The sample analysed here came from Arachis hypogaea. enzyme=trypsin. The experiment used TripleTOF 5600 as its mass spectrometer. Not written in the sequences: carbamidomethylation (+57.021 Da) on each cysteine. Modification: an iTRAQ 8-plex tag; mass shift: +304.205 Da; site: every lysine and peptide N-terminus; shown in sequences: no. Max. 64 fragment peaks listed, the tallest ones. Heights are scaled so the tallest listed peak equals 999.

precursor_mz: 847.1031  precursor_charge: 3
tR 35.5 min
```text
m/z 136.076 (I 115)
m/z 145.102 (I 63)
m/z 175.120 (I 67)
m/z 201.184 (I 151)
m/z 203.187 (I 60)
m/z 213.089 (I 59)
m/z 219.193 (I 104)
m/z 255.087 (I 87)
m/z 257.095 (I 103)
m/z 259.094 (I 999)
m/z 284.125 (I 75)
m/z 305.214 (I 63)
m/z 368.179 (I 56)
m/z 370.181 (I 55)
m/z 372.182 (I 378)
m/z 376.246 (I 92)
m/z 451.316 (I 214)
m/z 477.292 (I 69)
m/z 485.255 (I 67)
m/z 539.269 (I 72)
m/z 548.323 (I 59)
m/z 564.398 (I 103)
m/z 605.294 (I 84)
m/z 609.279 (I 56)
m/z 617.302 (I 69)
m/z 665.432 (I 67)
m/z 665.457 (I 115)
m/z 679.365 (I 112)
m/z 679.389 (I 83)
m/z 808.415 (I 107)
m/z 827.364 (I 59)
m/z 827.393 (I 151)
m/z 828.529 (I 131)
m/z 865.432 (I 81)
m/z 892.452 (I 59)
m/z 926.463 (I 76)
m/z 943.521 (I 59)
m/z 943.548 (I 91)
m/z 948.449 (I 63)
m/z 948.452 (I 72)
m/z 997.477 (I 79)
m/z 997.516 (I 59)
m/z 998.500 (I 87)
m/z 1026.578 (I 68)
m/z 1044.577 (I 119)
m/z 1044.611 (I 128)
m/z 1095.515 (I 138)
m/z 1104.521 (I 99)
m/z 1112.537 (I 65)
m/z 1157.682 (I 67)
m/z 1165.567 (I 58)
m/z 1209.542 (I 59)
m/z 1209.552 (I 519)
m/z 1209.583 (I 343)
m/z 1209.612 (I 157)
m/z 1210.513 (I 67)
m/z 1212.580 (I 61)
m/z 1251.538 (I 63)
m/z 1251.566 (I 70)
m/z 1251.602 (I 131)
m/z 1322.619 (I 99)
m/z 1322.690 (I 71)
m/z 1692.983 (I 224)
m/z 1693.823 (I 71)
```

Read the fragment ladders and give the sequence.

Precursor m/z 847.1031, charge 3+, neutral mass 2538.287 Da.

In the y series, reading runs from the C-terminus and begins at water plus a proton (19.018):
y1 451.316: +432.298 = K(+304.21)
y2 564.398: +113.082 = L/I
y3 665.457: +101.059 = T
y4 828.529: +163.072 = Y
y5 943.548: +115.019 = D
y6 1044.577: +101.029 = T
Step from the final y ion to the whole peptide (MH+): 1494.72 = a stretch of undetermined residues

b-ion series, N-terminus onward, starting at 1.007 (a proton):
b1 376.246: +375.239 = A with the terminal +304.21
b2 477.292: +101.046 = T
b3 548.323: +71.031 = A
b4 679.365: +131.042 = M
b5 808.415: +129.050 = E
b6 865.432: +57.017 = G
b8 1095.515: +230.083 = a gap (could be E + T, in either order)

b 1095.515 plus y 1044.577 differs from the neutral mass plus two protons by 400.21 = a stretch of undetermined residues

Partial sequence: ATAMEG(230.083 Da)(400.21 Da)TDYTLK. L stands for leucine or isoleucine, which have the same mass.

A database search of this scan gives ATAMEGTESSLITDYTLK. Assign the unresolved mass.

230.083 Da is TE, whose residues add up to 230.090.
400.21 Da is SSLI, whose residues add up to 400.232.
Whole peptide: calculated 2538.335 Da, measured 2538.287.

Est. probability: 0.99
Ion assignments: 136.08: Y immonium, 305.21: whole tag, 376.25: b1, 451.32: y1, 477.29: b2, 548.32: b3, 564.40: y2, 665.46: y3, 679.37: b4, 679.39: y9 2+, 808.42: b5, 828.53: y4, 865.43: b6, 943.55: y5, 948.45: b7-H2O, 1026.58: y6-H2O, 1044.58: y6, 1095.52: b8, 1157.68: y7, 1251.57: b10-H2O, 1693.82: b14-H2O